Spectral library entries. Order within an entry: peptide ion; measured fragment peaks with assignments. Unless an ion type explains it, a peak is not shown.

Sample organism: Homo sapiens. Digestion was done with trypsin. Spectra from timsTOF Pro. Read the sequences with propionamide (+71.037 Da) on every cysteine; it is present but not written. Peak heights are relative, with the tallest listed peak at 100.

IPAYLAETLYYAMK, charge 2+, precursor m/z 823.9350
278.155  24% = y2
282.182  30% = b3
332.162  60% = y3-NH3
417.252  67% = a4
445.247  100% = b4
512.254  42% = y4
516.281  20% = PAYLA internal
530.336  31% = a5
558.327  21% = b5
629.356  12% = b6
645.328  35% = PAYLAE internal
675.322  10% = y5
758.884  7% = y13-NH3^2
767.385  87% = y13^2
788.390  7% = y6
841.440  22% = b8-H2O
859.458  28% = b8
889.442  34% = y7
1018.489  64% = y8
1089.526  92% = y9
1202.616  70% = y10
1365.675  8% = y11
1366.667  10% = y11 13C
1436.714  39% = y12
Confidence: 99%

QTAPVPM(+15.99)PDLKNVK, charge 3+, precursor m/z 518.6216
213.088  4% = b2-NH3
230.115  6% = b2
245.096  10% = PM(+15.99) internal
301.151  13% = b3
326.173  10% = PDL internal
380.193  10% = b4-H2O
407.246  9% = y7^2
441.216  7% = PVPM(+15.99) internal
457.177  7% = PM(+15.99)PD internal
479.261  39% = b5-H2O
488.319  16% = y4
497.271  26% = b5
497.292  12% = y9-CH4SO^2
497.794  14% = y9-CH4SO^2 13C
520.779  7% = y9-NH3^2
529.293  41% = y9^2
568.313  12% = PDLKN internal
601.404  22% = y5
627.350  7% = y11^2
662.874  4% = y12^2
667.379  10% = PDLKNV internal
716.430  12% = y6
796.457  5% = y7-NH3
813.482  100% = y7
838.413  8% = b8
960.523  10% = y8
993.578  19% = y9-CH4SO
1057.570  23% = y9
Confidence: 95%

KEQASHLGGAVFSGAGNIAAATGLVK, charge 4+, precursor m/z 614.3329
359.262  6% = y3
386.200  7% = b3
416.288  14% = y4
454.730  5% = b9^2
455.236  6% = b9^2 13C
490.254  28% = b10^2
517.328  6% = y5
539.788  7% = b11^2
588.375  20% = y6
641.394  9% = y7-H2O
648.335  20% = b13-NH3^2
656.835  7% = b13^2
659.414  46% = y7
676.342  12% = b14-H2O^2
681.339  18% = b6
685.347  32% = b14^2
720.868  16% = b15^2
730.445  100% = y8
749.376  30% = b16^2
794.424  9% = b7
806.397  24% = b17^2
843.530  18% = y9
1014.600  7% = y11
1078.571  10% = b11
Confidence: 99%

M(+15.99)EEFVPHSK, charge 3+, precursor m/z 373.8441
277.085  7% = b2
342.130  38% = b3-CH4SO
353.194  12% = y3-H2O
371.207  48% = y3
406.128  45% = b3
450.245  24% = y4-H2O
468.260  100% = y4
489.199  33% = b4-CH4SO
549.315  8% = y5-H2O
553.195  7% = b4
588.269  8% = b5-CH4SO
Confidence: 98%

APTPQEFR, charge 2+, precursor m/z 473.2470
226.122  1% = PQ internal
305.161  2% = y2-NH3
322.189  8% = y2
330.163  3% = y5-NH3^2
338.677  13% = y5^2
355.163  4% = PQE internal
380.194  3% = y6-H2O^2
389.203  2% = y6^2
437.727  3% = y7^2
451.232  10% = y3
456.208  2% = TPQE internal
502.233  1% = PQEF internal
561.278  1% = y4-H2O
562.263  7% = y4-NH3
579.290  23% = y4
658.334  2% = y5-H2O
659.316  6% = y5-NH3
676.341  100% = y5
759.376  1% = y6-H2O
760.370  2% = y6-NH3
777.390  32% = y6
856.441  2% = y7-H2O
857.421  2% = y7-NH3
874.442  6% = y7
Confidence: 99%